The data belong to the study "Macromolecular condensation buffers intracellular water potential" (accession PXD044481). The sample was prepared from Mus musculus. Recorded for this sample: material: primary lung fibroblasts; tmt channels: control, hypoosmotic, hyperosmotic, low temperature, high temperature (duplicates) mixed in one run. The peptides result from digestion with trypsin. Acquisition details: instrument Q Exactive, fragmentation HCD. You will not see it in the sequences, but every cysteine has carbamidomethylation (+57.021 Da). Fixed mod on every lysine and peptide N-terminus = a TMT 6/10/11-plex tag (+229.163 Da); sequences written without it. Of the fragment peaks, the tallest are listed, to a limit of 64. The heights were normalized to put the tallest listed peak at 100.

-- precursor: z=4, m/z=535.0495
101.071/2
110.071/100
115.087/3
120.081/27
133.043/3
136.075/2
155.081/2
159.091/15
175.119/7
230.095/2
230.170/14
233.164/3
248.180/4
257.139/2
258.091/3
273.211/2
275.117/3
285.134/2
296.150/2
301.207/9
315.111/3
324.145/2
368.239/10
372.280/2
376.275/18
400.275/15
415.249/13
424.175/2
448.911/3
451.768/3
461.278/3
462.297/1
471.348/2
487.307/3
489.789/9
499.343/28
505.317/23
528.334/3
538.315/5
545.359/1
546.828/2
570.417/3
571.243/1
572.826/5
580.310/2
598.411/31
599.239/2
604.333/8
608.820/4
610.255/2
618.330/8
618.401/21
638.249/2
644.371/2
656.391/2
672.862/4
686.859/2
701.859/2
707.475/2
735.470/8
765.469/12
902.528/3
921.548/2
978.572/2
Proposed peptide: AVVVHWGPCHFLEK
How sure: firm, 99%
Modified residues: only the fixed ones | Elemental formula: C95[13C]8H155N23[15N]2O22S | Intensity explained: 84% | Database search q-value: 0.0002 | Organism: Mus musculus | Observed mass: 2136.169 Da | Residues the ladder does not order: none
Marked peaks:
  110.07 imm H
  598.41 b4
  499.34 b3
  120.08 imm F
  505.32 y2
  618.40 y3
  376.28 y1
  159.09 imm W
  400.28 b2
  230.17 tag ion
  765.47 y4
  368.24 b5^2
  489.79 b7^2
  301.21 b1
  735.47 b5
  618.33 b9^2
  538.32 b8^2
  608.82 y8^2
  451.77 y5^2
  461.28 b6^2
  133.04 imm C(cam)
  487.31 y2-18
  902.53 y5
  258.09 int. PC
  315.11 int. GPC
  570.42 a4
  372.28 a2
  471.35 a3
  285.13 int. HF
  230.10 int. PC-28
  324.15 int. HW
  707.48 a5
  273.21 a1
  701.86 y9^2
  257.14 int. HF-28
  296.15 int. HW-28
  580.31 y7^2
  686.86 b10^2
  155.08 int. GP
  978.57 b7
  921.55 b6